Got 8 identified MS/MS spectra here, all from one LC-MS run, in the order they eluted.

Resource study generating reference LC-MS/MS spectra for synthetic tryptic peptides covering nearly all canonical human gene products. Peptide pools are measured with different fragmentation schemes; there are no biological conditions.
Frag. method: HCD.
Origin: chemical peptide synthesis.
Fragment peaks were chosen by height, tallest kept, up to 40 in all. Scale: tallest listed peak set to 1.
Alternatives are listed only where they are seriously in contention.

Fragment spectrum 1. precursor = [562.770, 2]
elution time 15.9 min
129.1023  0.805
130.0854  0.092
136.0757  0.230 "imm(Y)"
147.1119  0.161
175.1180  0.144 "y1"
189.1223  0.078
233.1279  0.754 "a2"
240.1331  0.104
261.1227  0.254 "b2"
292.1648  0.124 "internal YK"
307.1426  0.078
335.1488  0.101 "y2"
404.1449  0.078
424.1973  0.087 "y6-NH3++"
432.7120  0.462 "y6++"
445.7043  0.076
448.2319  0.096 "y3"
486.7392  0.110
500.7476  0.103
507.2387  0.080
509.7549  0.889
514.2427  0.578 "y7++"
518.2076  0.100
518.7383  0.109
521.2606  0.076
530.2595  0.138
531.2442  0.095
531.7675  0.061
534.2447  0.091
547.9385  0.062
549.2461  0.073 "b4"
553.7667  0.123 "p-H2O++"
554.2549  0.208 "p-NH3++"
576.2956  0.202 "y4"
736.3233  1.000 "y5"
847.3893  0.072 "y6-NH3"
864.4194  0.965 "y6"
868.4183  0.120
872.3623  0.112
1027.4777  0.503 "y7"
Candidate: PYKC(+57.02)QLC(+57.02)R
Conf.: almost certain, 99%
Modifications: carbamidomethylation on C4 and carbamidomethylation on C7

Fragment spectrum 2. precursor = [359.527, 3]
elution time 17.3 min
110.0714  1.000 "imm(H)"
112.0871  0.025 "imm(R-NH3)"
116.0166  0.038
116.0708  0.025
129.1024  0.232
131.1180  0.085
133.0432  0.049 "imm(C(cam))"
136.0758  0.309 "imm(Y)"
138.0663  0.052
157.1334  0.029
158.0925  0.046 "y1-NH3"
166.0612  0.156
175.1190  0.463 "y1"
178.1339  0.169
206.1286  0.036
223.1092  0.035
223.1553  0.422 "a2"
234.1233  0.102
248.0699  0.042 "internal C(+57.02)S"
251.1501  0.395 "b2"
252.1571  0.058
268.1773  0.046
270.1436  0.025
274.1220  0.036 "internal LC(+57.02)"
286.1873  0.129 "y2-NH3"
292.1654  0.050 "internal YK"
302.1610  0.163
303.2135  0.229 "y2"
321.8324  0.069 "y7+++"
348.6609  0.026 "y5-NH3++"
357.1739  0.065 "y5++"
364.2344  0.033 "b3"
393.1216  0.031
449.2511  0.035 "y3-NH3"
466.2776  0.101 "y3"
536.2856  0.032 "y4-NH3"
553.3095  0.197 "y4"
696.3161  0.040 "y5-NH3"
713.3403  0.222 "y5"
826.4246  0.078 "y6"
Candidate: IHLC(+57.02)SYKR
Conf.: almost certain, 99%
Modifications: carbamidomethylation on C4

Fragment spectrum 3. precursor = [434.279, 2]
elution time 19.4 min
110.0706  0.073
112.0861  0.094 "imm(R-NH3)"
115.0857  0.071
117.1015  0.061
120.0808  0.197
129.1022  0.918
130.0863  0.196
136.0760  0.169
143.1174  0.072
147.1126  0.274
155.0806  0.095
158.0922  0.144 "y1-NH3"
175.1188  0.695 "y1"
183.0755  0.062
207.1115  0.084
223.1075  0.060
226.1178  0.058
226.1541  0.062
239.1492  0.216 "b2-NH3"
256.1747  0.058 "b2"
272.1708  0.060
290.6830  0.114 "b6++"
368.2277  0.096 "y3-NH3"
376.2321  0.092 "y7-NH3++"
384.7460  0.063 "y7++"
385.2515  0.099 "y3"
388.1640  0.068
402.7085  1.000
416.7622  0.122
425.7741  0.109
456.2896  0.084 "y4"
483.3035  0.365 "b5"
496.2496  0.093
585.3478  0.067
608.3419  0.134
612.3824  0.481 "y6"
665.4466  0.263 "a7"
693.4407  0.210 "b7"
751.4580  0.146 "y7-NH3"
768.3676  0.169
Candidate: VRGVAPLR
Conf.: almost certain, 99%
Modifications: none

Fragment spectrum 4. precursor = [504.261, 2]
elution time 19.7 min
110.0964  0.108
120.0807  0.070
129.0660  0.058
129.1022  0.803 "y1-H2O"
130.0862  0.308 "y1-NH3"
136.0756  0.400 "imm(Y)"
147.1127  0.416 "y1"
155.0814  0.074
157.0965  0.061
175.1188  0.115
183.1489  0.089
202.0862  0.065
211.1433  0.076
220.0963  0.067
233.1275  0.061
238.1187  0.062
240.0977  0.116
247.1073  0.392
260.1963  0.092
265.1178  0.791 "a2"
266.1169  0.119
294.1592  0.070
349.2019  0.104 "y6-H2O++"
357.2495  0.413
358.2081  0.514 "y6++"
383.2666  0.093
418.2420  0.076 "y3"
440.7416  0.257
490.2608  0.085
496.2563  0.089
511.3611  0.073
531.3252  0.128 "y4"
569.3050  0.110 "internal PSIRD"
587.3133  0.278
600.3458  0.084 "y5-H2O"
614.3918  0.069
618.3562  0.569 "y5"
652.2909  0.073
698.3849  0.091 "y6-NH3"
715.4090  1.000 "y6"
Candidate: EYPSIRDK
Conf.: almost certain, 99%
Modifications: none

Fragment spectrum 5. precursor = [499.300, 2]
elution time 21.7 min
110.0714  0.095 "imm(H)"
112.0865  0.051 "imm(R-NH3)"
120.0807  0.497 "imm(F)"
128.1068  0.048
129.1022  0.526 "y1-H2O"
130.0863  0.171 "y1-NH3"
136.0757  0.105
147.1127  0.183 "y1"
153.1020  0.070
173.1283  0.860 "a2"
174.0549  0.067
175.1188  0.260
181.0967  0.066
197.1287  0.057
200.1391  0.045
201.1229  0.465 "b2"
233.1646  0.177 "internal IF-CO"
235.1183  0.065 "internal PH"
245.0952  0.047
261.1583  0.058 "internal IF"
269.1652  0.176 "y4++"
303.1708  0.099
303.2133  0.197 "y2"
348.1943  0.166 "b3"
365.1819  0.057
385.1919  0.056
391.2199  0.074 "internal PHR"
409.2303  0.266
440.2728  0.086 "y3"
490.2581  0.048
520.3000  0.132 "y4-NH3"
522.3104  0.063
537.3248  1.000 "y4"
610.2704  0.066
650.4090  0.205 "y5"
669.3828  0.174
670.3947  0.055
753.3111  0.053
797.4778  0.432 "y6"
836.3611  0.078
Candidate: SIFLPHRK
Conf.: almost certain, 99%
Modifications: none

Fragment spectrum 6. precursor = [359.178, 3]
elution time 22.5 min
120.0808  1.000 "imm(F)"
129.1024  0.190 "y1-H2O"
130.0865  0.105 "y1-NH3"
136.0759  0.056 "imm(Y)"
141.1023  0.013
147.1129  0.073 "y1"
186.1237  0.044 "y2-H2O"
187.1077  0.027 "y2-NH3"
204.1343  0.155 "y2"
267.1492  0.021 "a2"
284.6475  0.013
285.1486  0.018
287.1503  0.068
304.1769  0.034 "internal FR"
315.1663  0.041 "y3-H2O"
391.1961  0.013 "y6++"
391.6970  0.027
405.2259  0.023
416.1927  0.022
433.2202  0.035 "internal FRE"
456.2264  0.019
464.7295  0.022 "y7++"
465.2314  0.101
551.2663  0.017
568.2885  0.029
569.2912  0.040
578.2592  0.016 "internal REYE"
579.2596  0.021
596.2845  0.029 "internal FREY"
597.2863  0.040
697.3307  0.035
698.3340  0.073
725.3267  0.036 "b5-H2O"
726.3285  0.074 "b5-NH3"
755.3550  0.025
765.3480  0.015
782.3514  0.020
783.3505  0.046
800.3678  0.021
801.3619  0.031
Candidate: FFREYEGK
Conf.: almost certain, 99%
Modifications: none

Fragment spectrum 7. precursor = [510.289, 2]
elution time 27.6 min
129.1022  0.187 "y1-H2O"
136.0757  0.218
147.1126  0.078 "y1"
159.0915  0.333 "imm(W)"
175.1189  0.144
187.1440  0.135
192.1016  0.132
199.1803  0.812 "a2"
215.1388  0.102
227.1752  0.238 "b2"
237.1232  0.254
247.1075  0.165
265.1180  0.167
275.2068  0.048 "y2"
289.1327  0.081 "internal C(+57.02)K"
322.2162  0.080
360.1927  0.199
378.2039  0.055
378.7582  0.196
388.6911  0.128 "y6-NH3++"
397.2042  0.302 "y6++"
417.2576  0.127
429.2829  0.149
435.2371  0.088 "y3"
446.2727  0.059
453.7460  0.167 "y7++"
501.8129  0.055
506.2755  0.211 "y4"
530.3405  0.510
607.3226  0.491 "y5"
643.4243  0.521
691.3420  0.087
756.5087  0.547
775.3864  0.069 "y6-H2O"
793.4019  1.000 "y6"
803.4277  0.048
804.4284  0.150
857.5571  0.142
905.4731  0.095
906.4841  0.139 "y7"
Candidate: LLWTAC(+57.02)KK
Conf.: almost certain, 99%
Modifications: carbamidomethylation on C6
Further peaks fit a co-eluting peptide: YTLIINKR (2+, m/z 510.81): 175.1189 y1 | 265.1180 b2 | 378.2039 b3 | 417.2576 y3 | 530.3405 y4 | 643.4243 y5 | 756.5087 y6 | 857.5571 y7

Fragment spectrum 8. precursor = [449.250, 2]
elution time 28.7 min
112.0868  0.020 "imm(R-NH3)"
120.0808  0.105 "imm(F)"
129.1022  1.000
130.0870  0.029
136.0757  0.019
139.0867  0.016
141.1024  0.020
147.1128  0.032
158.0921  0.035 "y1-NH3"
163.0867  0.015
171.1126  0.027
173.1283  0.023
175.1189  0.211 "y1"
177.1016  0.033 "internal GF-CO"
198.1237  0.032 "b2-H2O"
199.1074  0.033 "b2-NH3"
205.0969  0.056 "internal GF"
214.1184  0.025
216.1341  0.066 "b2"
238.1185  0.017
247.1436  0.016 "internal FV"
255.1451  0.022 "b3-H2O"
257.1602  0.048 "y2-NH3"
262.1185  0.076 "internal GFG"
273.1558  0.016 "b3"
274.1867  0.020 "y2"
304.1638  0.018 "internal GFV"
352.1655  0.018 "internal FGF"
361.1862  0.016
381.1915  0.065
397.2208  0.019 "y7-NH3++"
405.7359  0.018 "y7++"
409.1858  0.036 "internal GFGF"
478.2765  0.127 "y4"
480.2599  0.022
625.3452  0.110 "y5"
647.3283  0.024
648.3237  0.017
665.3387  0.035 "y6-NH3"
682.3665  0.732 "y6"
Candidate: SKGFGFVR
Conf.: almost certain, 99%
Modifications: none